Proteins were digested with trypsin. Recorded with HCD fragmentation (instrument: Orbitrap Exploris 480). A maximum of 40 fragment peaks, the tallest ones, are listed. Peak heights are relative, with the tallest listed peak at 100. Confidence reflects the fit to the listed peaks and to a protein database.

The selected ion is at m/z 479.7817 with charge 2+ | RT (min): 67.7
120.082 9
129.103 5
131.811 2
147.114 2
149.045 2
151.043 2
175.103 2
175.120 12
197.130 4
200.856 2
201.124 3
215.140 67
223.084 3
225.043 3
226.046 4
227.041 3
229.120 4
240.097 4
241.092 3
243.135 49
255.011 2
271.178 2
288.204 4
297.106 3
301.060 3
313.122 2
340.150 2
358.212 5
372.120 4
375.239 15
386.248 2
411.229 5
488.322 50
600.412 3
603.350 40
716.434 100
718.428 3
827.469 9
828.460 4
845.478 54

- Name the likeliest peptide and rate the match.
  IELDLSLR [99%]

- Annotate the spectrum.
  175.120 y1, 201.124 internal LS, 215.140 a2, 229.120 internal LD, 243.135 b2, 271.178 y2-NH3, 288.204 y2, 358.212 y3-NH3, 375.239 y3, 488.322 y4, 603.350 y5, 716.434 y6, 827.469 y7-H2O, 845.478 y7